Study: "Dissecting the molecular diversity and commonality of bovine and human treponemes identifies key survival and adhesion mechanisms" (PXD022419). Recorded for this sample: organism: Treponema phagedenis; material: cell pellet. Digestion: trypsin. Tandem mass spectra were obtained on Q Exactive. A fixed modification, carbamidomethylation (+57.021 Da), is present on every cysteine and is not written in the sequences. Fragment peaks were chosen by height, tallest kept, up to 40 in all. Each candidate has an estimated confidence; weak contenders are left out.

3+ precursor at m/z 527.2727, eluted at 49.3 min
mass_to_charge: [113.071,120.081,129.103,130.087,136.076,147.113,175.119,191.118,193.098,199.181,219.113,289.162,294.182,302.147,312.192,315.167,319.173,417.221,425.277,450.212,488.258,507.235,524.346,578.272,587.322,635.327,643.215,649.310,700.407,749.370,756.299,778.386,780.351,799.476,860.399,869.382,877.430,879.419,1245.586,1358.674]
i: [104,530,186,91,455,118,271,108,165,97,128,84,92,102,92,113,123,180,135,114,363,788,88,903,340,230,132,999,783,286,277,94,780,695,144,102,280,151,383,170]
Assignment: FAVLNSAGANFAQNR, 0.99
Formula: C69H106N22O21
Mass error: +3.8 ppm
Share of listed intensity explained: 24%
Backbone bonds with an ion: 8 of 14
Precursor neutral mass: 1578.796 Da
Marked peaks: immonium F (120.081), y1 (175.119), a2 (191.118), b2 (219.113), y2 (289.162), LNS internal (315.167), y3 (417.221), y4 (488.258), y5 (635.327), y6 (749.370), y8-17 (860.399), y8 (877.430)
Probable second peptide in the scan: M(+15.99)KPTLLVMAAGMGSR/3 at m/z 526.94, with y3 (319.173), y4 (450.212), y5 (507.235), y6 (578.272), b5 (587.322), y7 (649.310), b6 (700.407), y8 (780.351), b7 (799.476), y9 (879.419)